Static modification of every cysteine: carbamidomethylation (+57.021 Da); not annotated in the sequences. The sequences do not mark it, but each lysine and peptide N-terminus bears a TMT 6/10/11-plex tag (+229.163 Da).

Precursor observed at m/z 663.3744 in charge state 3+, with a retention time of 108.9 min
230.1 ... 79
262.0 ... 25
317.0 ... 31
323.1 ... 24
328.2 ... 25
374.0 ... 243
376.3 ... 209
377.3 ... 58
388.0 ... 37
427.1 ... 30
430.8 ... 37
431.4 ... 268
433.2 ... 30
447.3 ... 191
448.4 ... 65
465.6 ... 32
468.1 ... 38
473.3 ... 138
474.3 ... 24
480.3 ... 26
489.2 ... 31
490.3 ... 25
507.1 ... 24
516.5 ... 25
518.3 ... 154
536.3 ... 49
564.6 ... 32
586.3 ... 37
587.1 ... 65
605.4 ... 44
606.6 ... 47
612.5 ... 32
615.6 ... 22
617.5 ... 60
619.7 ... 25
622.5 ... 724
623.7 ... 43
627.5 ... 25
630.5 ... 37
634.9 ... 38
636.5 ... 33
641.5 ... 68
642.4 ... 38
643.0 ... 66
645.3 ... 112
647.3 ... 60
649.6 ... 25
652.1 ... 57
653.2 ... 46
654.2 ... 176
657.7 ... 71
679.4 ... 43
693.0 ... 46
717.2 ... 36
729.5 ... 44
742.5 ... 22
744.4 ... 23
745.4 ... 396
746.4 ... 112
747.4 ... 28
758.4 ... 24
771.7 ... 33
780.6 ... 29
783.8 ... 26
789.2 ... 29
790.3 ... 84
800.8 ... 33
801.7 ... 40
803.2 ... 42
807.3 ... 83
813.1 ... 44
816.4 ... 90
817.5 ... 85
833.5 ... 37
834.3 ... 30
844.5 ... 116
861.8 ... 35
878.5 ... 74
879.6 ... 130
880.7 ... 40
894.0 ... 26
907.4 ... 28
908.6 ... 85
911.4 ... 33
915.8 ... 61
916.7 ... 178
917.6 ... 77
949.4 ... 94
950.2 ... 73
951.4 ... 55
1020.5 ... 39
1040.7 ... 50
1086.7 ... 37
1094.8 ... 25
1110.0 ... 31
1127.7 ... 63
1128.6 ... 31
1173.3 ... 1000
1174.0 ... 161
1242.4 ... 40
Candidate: ASLEDAPVDDLTRK
Est. probability: 0.99
Modifications: only the fixed ones | Precursor error: +1.1 ppm | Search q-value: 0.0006 | Neutral mass: 1987.101 Da | Stretches of unproven order: A1-E4, P7-D9, L11-R13
Fragment annotation: 376.3 = y1, 374.0 = y4++, 431.4 = y5++, 622.5 = y9++, 630.5 = b4, 745.4 = b5, 816.4 = b6, 1127.7 = b9, 807.3 = b13++, 473.3 = a3, 844.5 = y13++ or y5-NH3, 377.3 = y1 iso1, 1128.6 = b9 iso1

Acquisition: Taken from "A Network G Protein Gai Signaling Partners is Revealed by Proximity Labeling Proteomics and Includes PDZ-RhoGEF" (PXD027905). The biological source of the sample is Homo sapiens. The enzyme used for digestion was trypsin. Setup: Orbitrap Fusion, CID. Low-resolution MS/MS; allow 0.5 m/z on fragment masses.